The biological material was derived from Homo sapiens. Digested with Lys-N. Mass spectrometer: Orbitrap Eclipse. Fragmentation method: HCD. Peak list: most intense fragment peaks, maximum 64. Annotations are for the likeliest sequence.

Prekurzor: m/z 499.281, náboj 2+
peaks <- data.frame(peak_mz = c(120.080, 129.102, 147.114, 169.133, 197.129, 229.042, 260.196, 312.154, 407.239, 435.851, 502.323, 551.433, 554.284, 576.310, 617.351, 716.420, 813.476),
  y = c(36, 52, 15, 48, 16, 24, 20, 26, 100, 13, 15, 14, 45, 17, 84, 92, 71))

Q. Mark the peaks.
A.
y1: 147.114
y2: 260.196
y4: 502.323
y5: 617.351
y6: 716.420
y7: 813.476
y7++: 407.239
y1-H2O: 129.102
internal PV-CO: 169.133
internal PV: 197.129
internal PVD: 312.154
internal PVDLE: 554.284

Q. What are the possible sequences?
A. (ac)-AAPVDLELK
Chance of being right: 99%
Could also be: none close

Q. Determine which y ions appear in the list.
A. y1, y2, y4, y5, y6 and y7.

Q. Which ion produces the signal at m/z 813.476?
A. Ion y7 is the peak at m/z 813.476: the last 7 residues (PVDLELK), charge 1+.